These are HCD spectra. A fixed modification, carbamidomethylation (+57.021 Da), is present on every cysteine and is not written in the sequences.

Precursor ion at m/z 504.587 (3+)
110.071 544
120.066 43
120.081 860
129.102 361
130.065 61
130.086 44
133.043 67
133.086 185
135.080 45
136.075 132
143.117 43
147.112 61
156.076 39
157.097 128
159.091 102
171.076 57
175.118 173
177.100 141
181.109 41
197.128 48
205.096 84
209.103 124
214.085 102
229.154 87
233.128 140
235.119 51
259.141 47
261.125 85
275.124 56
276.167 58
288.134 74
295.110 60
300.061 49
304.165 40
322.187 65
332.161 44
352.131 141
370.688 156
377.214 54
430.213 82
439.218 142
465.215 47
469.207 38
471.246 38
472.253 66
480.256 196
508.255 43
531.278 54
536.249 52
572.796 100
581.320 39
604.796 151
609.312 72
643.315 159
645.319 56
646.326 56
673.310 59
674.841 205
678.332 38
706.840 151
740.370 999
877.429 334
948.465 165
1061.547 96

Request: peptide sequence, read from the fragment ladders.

Precursor at m/z 504.587 and 3+, hence neutral mass 1510.739 Da.

We read the y series from the C-terminus, starting from water plus a proton (19.018):
y1 175.118: +156.100 = R
y2 276.167: +101.049 = T
y4 480.256: +204.089 = possibly F + G (order not shown)
y5 643.315: +163.059 = Y
y6 740.370: +97.055 = P
y7 877.429: +137.059 = H
y8 948.465: +71.036 = A
y9 1061.547: +113.082 = L/I
Beyond the last y ion, up to the whole peptide (MH+): 450.20 = an unassigned stretch

b ions, from the N-terminus, starting at a proton (1.007):
b? 157.097: +156.090 = possibly R, or G + V (order not shown)
b? 304.165: +147.068 = F

Between the cleavages of b 304.165 and y 1061.547, by the precursor mass: 147.04 = M(+15.99)

Combined: <156.090>FM[Oxidation]LAHPY<204.089>TR. These steps give only the mass of each gap. Read L as L or I.

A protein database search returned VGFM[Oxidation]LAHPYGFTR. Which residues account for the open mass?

VG accounts for the 156.090 gap (calc. 156.090).
GF accounts for the 204.089 gap (calc. 204.090).
Total: 1510.739 Da calculated, 1510.739 Da from the precursor.

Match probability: 0.99
Peak identities: H immonium 110.071, F immonium 120.081, a2 129.102, Y immonium 136.075, b2 157.097, y1 175.118, int. GF-28 177.100, int. AH-28 181.109, int. GF 205.096, int. AH 209.103, int. HP 235.119, y2-17 259.141, int. M[Oxidation]L 261.125, y2 276.167, int. FM[Oxidation] 295.110, b3 304.165, int. LAH 322.187, int. M[Oxidation]LA 332.161, int. GFM[Oxidation] 352.131, y6(2+) 370.688, y7-18(2+) 430.213, y7(2+) 439.218, int. GFM[Oxidation]L 465.215, int. YGFT 469.207, y4 480.256, y9(2+) 531.278, y10-64(2+) 572.796, y10(2+) 604.796, y5 643.315, y11-64(2+) 646.326, y12-64(2+) 674.841, y11(2+) 678.332, y12(2+) 706.840, y6 740.370, y7 877.429, y8 948.465, y9 1061.547